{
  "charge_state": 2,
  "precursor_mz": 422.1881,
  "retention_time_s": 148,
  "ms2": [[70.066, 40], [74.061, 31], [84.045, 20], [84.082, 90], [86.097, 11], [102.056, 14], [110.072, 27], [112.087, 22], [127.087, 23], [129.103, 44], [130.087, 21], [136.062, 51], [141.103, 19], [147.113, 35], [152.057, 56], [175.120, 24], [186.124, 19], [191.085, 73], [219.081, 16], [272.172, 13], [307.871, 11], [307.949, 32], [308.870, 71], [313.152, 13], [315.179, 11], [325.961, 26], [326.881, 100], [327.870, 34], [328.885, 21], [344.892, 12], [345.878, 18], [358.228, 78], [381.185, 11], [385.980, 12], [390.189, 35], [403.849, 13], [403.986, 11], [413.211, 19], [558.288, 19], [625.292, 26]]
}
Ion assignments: y1 at 147.113, y3 at 413.211, y5 at 625.292, y5++ at 313.152, b2 at 219.081, y1-H2O at 129.103, y1-NH3 at 130.087, a2 at 191.085, parent-CH4SO++ at 390.189, imm(P) at 70.066, imm(E-H2O) at 84.045, imm(K-NH3) at 84.082, imm(E) at 102.056, imm(H) at 110.072
Leading candidate: M[Oxidation]APDHEK (prob. 0.90)
PTMs: oxidation on M1; Chemical formula: C34H54N10O13S; Theoretical neutral mass: 842.3593 Da; Error: +2.8 ppm; Intensity explained: 39%; Cleavages seen: 3 of 6; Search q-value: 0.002; Protein match: DnaJ homolog subfamily C member 7 (DNAJC7, Q99615); Position in protein: 239-245; Taxon: Homo sapiens; Measured neutral mass: 842.362 Da

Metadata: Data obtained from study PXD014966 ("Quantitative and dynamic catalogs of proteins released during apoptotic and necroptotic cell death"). The specimen is from Homo sapiens. Urea denaturation and sonication, DTT reduction, iodoacetamide alkylation, LysC/trypsin overnight digestion, C18 StageTip cleanup; label-free LC-MS/MS on Orbitrap instruments. The proteins were cleaved with trypsin. Fragmentation: HCD.